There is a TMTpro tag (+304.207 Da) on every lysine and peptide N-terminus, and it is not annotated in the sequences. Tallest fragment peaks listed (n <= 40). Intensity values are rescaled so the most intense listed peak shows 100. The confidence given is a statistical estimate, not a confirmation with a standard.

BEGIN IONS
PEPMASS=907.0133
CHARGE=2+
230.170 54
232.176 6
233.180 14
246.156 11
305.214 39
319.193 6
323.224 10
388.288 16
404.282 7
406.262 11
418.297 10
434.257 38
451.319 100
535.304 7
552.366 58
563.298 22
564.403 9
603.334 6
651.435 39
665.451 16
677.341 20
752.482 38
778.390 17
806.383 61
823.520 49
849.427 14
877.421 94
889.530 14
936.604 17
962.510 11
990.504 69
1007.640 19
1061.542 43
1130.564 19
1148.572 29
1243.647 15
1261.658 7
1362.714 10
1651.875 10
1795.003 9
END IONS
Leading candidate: EENEAIASITK, probability 0.99
PTMs: only the fixed ones
Monoisotopic mass: 1812.0126 Da
Precursor mass error: -0.3 ppm
Share of listed intensity explained: 79%
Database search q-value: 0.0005
Source protein: Pulmonary surfactant-associated protein A (Sftpa1, P35242)
Position in protein: 169-179
Neutral mass: 1812.012 Da
Cleavage: one end was not made by the enzyme
Order not fixed by the main ion series: none
Fragment assignments:
- 451.32: y1+
- 552.37: y2+
- 665.45: y3+
- 752.48: y4+
- 823.52: y5+
- 936.60: y6+
- 1007.64: y7+
- 434.26: b1+
- 563.30: b2+
- 677.34: b3+
- 806.38: b4+
- 877.42: b5+
- 990.50: b6+
- 1061.54: b7+
- 1148.57: b8+
- 1261.66: b9+
- 1362.71: b10+
- 1130.56: b8-H2O+
- 1243.65: b9-H2O+
- 406.26: a1+
- 535.30: a2+
- 778.39: a4+
- 849.43: a5+
- 962.51: a6+
- 305.21: intact tag

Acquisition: The sample under study is from Mus musculus. Sample conditions: strain: C57BL/6J; genotype: wild type; mixed in run: ages 6, 15, 24 and 30 months. enzyme=trypsin. Mass spectrometer used: Orbitrap Fusion Lumos.